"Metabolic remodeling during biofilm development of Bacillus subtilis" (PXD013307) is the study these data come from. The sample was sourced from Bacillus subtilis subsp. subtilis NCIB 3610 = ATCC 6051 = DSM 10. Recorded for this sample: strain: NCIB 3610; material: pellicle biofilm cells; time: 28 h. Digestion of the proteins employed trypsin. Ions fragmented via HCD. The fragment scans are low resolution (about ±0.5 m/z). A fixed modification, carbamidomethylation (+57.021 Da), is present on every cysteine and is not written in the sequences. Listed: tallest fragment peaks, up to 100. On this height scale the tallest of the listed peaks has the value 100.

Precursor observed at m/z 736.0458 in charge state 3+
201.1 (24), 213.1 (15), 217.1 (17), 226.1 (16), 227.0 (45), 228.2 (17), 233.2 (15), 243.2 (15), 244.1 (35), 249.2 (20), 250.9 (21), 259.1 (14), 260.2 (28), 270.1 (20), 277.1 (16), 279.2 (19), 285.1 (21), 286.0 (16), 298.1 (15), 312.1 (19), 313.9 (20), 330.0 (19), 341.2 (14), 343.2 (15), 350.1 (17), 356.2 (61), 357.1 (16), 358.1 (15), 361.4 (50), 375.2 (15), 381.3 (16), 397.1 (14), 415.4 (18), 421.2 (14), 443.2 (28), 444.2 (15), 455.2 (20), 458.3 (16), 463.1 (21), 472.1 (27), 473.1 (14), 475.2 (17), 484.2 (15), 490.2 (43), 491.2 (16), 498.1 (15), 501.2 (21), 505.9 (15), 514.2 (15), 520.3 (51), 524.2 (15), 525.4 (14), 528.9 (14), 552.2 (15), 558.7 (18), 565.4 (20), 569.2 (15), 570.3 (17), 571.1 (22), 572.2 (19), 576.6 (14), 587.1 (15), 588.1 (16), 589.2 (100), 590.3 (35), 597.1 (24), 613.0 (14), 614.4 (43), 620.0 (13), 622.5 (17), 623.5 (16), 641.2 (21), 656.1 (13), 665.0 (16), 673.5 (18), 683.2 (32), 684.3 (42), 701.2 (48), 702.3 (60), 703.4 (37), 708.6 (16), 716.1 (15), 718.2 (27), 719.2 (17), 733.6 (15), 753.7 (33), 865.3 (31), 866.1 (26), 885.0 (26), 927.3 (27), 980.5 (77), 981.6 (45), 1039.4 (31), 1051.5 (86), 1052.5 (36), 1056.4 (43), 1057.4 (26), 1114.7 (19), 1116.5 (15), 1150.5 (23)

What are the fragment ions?
  244.1 a3
  260.2 y2
  490.2 y4
  491.2 y4+i
  501.2 b5
  528.9 b10(2+)
  589.2 y5
  590.3 y5+i
  683.2 b7-H2O
  701.2 b7
  702.3 y6
  753.7 y13(2+)
  865.3 y7
  927.3 b9
  980.5 y8
  981.6 y8+i
  1051.5 y9
  1052.5 y9+i
  1056.4 b10
  1057.4 b10+i
  1150.5 y10

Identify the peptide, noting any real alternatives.
VATDNLSPEEVADYIVETLK
Match probability: 0.99